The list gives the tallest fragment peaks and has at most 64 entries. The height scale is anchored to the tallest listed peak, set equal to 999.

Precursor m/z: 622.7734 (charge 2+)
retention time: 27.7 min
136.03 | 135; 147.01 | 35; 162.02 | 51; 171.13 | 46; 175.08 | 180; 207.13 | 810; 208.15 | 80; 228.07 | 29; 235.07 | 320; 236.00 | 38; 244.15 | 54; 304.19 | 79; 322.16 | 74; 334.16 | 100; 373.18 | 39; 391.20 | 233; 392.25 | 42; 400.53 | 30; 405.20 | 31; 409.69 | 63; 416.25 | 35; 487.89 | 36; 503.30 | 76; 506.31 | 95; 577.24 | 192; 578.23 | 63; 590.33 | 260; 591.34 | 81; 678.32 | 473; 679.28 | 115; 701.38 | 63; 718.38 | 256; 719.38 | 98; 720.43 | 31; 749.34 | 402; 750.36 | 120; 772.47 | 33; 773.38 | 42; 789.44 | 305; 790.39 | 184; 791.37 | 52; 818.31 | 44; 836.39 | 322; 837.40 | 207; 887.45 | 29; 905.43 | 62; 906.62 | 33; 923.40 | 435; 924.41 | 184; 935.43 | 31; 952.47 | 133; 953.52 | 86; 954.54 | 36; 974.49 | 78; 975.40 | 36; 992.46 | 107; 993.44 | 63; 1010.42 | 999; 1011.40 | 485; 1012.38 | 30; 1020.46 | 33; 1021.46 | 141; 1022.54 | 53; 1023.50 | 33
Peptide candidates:
* SFSSSATADTDR: 0.99
PTMs: none | Formula: C49H77N15O23 | Theoretical neutral mass: 1243.5317 Da | Precursor error: +0.5 ppm | Intensity explained: 66% | Order not shown by the fragments: S1-F2, D9-D11
Ions assigned: y1 +R = 175.08, y4 +DTD = 506.31, y5 +A = 577.24, y6 +T = 678.32, y7 +A = 749.34, y8 +S = 836.39, y9 +S = 923.40, y10 +S = 1010.42, b2 +SF = 235.07, b3 +S = 322.16, y3-H2O = 373.18, y8-H2O = 818.31, y9-H2O = 905.43, y10-H2O = 992.46, b3-H2O = 304.19, a2 = 207.13, y3 or b4-H2O = 391.20, y5+i = 578.23, y6+i = 679.28, y7+i = 750.36, y8+i = 837.40, y9-H2O+i = 906.62, y9+i = 924.41, y10+i = 1011.40

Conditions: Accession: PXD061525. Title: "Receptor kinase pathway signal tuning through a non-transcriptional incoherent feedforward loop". The specimen is from Arabidopsis thaliana. The sample: treatment: CLE45 peptide; material: roots; dose: 20 nM; time: 3 h treatment; extract: anti-GFP immunoprecipitate, gel lane 15-250 kDa. Proteolysis was carried out with trypsin. The spectra were recorded on Orbitrap Fusion. MS2 resolution: low (0.5 m/z tolerance).